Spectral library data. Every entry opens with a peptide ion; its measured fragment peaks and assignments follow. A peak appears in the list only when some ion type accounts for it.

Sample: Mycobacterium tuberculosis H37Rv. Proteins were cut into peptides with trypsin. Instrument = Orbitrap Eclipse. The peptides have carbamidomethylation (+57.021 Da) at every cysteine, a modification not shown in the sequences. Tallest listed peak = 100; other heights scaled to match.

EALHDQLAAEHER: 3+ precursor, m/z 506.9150
110.070	33	immonium H
175.117	46	y1+
201.086	18	b2+
221.113	15	y3++
304.159	21	y2+
321.151	19	y5++
402.523	31	y10+++
433.217	14	b4-H2O+
441.215	54	y3+
500.907	21	p-H2O+++
548.245	27	b5-H2O+
570.258	38	y4+
603.284	25	y10++
641.291	100	y5+
676.299	43	b6-H2O+
694.308	40	b6+
712.330	67	y6+
789.377	19	b7-H2O+
807.404	14	b7+
808.401	14	b7+ 13C
825.415	20	y7+
953.467	14	y8+
1068.497	20	y9+
Chance of being right: 0.99

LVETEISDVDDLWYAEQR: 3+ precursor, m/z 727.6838
136.075	13	immonium Y
159.091	54	immonium W
175.119	13	y1+
185.164	19	a2+
213.160	10	b2+
303.178	20	y2+
432.220	16	y3+
503.258	57	y4+
554.282	9	b5-H2O+
572.293	15	b5+
666.321	100	y5+
685.377	8	b6+
852.400	71	y6+
887.439	10	b8+
965.482	9	y7+
1195.534	13	y9+
1216.555	10	b11+
Chance of being right: 0.99